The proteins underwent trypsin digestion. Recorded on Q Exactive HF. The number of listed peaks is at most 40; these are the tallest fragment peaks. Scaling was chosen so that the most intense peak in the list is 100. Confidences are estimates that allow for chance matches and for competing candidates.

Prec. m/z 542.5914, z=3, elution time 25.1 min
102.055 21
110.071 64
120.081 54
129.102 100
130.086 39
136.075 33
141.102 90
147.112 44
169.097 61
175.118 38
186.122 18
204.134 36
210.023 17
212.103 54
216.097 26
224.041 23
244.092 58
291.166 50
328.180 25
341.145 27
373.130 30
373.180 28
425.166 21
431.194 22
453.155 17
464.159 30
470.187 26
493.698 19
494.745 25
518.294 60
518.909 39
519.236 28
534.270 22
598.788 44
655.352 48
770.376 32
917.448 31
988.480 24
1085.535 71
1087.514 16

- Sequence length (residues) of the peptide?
  Residues: 16.

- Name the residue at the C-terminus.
  Lysine, i.e. K.

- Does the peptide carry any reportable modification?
  No modifications to list.

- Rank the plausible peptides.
  APNEEPAFDHGGISGK
Probability: 99%

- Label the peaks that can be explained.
  y1-18 at 129.102, a2 at 141.102, y11 at 1085.535, H immonium at 110.071, b2 at 169.097, y6 at 518.294, internal-NE at 244.092, internal-PN at 212.103, F immonium at 120.081, y3 at 291.166, y7 at 655.352, y12-18^2 at 598.788, y1 at 147.112, y1-17 at 130.086, y15^3 at 518.909, y2 at 204.134, y8 at 770.376, y9 at 917.448, internal-PNE at 341.145, internal-NE-28 at 216.097, internal-PNEE at 470.187, y10^2 at 494.745, y7^2 at 328.180, y10 at 988.480, internal-PAFD at 431.194, y11-18^2 at 534.270, E immonium at 102.055, y2-18 at 186.122